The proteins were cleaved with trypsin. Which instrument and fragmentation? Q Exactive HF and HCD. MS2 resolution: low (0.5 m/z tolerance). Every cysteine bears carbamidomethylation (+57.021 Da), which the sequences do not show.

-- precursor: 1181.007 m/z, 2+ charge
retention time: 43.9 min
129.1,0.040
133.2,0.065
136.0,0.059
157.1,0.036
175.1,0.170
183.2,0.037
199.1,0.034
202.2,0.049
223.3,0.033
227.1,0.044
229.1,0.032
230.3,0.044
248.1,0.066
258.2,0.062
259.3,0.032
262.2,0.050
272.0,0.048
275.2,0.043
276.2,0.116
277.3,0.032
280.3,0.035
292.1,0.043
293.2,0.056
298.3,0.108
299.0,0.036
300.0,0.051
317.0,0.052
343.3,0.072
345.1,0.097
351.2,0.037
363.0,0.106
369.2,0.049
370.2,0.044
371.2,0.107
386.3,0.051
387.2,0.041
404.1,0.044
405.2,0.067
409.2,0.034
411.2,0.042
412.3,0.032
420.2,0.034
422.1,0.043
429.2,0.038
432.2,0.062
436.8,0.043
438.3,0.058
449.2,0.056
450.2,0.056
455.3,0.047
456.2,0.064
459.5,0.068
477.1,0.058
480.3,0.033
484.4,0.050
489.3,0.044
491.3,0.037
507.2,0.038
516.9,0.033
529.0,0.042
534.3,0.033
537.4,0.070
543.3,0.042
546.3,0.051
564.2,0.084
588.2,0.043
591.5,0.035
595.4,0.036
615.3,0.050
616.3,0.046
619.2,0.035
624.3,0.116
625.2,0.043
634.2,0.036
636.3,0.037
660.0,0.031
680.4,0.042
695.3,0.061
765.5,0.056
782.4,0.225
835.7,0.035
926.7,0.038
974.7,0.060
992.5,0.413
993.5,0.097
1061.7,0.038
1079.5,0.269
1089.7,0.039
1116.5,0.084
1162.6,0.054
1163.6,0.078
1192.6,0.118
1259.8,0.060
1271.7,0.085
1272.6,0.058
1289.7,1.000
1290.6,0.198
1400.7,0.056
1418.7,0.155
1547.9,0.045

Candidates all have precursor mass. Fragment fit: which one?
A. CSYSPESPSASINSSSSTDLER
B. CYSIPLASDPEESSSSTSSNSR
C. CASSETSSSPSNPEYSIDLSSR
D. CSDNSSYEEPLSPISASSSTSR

The answer is D, CSDNSSYEEPLSPISASSSTSR. Matched b and y ions: 4 for A, 3 for B, 3 for C and 17 for D.

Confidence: near certain
Ions assigned: y13 1289.7, y10 992.5, y11 1079.5, y8 782.4, y13+i 1290.6, y1 175.1, y14 1418.7, y12 1192.6, y6 624.3, b3 363.0, b3-H2O 345.1, y10+i 993.5, y13-H2O 1271.7, b5 564.2, y5 537.4, b2 248.1, y4-H2O 432.2, y7 695.3, immonium Y 136.0, b4 477.1, a4 449.2, y14-H2O 1400.7, y2 262.2, y6+i 625.2, b6-NH3 634.2, y1-H2O 157.1